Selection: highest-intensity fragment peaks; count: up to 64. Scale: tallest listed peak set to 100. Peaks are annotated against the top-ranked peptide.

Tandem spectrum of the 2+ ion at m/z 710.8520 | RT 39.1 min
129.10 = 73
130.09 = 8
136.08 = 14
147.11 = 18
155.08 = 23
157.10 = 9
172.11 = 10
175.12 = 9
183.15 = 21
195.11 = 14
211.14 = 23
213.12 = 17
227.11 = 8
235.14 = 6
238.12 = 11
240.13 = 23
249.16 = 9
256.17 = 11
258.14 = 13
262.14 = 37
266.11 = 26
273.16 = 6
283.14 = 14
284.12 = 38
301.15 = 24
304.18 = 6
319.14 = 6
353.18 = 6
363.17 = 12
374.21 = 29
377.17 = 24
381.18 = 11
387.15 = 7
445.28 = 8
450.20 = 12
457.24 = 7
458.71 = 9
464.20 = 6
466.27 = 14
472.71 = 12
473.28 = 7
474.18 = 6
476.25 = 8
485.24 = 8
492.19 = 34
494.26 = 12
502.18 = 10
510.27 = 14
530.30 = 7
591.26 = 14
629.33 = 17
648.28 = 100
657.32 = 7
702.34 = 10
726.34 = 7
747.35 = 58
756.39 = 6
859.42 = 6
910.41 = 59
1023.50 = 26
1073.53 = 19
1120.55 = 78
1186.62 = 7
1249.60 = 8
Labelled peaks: 147.11 y1 +K, 262.14 y2 +D, 377.17 y3 +D, 492.19 y4 +D, 591.26 y5 +V, 648.28 y6 +G, 747.35 y7 +V, 910.41 y8 +Y, 1023.50 y9 +L, 1120.55 y10 +P, 1249.60 y11 +E, 172.11 b1 +(+43.01)-K, 301.15 b2 +E, 129.10 y1-H2O, 130.09 y1-NH3, 474.18 y4-H2O, 283.14 b2-H2O, 284.12 b2-NH3, 381.18 b3-NH3, 494.26 b4-NH3, 657.32 b5-NH3, 756.39 b6-NH3, 273.16 a2, 702.34 p-NH3^2+, 157.10 VG internal, 183.15 PL-CO internal, 211.14 PL internal, 256.17 VGV internal, 374.21 PLY internal, 387.15 GVDD internal, 473.28 PLYV internal, 530.30 PLYVG internal, 136.08 Imm-Y
Peptide matches:
#1 (+43.01)-KEPLYVGVDDDK (confident)
PTMs: carbamylation on the N-terminus | Molecular formula: C62H97N15O23 | Monoisotopic mass: 1419.6882 Da | Precursor mass error: +0.9 ppm | Bond coverage: 11 of 11 | Taxon: Homo sapiens | Precursor neutral mass: 1419.689 Da

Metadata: The sample was prepared from Homo sapiens. The sample: clinical group: histologically normal; time: adult; material: CD4+ T cells; extract: basic reversed-phase peptide fractionation; method: basic reversed-phase fractionation, LTQ Orbitrap Elite; fraction: 24. The peptides result from digestion with trypsin. Fragmentation was done with HCD.